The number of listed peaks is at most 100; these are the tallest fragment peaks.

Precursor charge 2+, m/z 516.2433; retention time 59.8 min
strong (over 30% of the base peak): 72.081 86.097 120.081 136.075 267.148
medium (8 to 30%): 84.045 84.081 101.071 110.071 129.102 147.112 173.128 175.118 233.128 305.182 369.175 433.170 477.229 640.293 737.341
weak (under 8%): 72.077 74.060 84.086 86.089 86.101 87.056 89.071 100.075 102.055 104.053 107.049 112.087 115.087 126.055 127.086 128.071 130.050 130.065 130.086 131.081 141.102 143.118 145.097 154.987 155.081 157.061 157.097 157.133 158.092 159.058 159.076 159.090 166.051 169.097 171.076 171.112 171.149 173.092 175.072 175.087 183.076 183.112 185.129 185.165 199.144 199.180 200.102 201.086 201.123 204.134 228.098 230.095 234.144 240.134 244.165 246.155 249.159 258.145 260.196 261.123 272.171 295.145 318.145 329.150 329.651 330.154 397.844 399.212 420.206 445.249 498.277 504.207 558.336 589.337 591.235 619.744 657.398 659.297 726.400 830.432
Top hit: FFPYGDASK
Confidence: near certain, 99%
PTMs: none
Bonds covered: 7 of 8
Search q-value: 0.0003
Observed mass: 1030.472 Da
Residues the ladder does not order: none
Fragment matches:
mz,ion
84.08,imm. K-NH3
120.08,imm. F
129.10,y1-H2O
130.09,y1-NH3
131.08,internal-AS-CO
136.08,imm. Y
147.11,y1
159.08,internal-AS
233.13,internal-PY-CO
234.14,y2
261.12,internal-PY
267.15,a2
295.15,b2
305.18,y3
318.15,internal-PYG
369.18,y7++
420.21,y4
433.17,internal-PYGD
477.23,y5
504.21,internal-PYGDA
591.24,internal-PYGDAS
640.29,y6
737.34,y7

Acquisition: Species: Homo sapiens. The sample: material: brain tissue, Brodmann area 39; extract: sarkosyl-insoluble fraction; clinical group: corticobasal degeneration. The protease used was trypsin. The mass spectrometer used was Q Exactive HF, with HCD as the fragmentation method.